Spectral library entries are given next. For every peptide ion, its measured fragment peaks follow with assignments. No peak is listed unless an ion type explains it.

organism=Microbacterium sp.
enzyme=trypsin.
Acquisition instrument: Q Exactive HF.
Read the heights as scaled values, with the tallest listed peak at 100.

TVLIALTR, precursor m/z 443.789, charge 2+
72.081	13	imm V
74.061	3	a1
86.097	42	imm L/I
158.093	2	y1-NH3
173.129	100	a2
175.119	25	y1
185.164	3	internal VL-CO
199.181	13	internal LI-CO
201.124	43	b2
213.160	2	internal VL
227.176	3	internal LI
259.141	2	y2-NH3
298.212	2	internal LIA
314.207	7	b3
389.250	6	y3
460.289	27	y4
573.372	19	y5
686.456	36	y6
Estimated probability: 85%

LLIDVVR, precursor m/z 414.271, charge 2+
72.081	7	imm V
86.097	100	imm L/I
175.118	12	y1
199.180	39	a2
227.175	15	b2
373.255	12	y3
488.284	13	y4
601.368	30	y5
714.452	3	y6
Estimated probability: 98%